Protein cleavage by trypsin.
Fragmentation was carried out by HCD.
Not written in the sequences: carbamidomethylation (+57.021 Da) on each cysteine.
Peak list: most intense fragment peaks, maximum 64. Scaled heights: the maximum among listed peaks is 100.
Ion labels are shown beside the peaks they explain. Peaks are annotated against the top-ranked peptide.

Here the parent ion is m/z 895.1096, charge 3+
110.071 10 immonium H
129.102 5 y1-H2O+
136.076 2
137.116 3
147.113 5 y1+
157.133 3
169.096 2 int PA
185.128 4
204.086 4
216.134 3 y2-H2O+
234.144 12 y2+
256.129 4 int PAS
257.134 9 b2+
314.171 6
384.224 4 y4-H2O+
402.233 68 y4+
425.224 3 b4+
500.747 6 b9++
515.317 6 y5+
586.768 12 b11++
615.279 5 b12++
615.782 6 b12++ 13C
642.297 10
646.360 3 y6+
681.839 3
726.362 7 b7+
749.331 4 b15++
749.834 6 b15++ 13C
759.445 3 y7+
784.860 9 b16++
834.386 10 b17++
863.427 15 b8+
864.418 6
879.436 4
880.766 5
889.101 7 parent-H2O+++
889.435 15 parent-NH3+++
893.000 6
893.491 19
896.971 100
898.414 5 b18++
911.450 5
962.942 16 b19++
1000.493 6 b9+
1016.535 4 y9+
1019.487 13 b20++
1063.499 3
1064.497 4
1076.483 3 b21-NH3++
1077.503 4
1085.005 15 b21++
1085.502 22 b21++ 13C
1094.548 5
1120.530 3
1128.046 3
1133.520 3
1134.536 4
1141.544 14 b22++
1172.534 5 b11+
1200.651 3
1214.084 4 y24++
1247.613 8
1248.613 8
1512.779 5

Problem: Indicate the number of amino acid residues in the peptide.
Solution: Length: 26 residues.

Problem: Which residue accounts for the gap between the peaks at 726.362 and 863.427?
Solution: The spacing comes out at 137.065. That corresponds to histidine (H), residue mass 137.059.

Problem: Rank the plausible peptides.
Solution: [+43.0058]-GRPAPGFHHGDGPGNAVQEIMIPASK - 99%

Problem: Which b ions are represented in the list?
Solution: b2, b4, b7, b8, b9, b11, b12, b15, b16, b17, b18, b19, b20, b21 and b22.

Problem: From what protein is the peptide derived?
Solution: Far upstream element-binding protein 1 (FUBP1, Q96AE4), residues 171 to 196.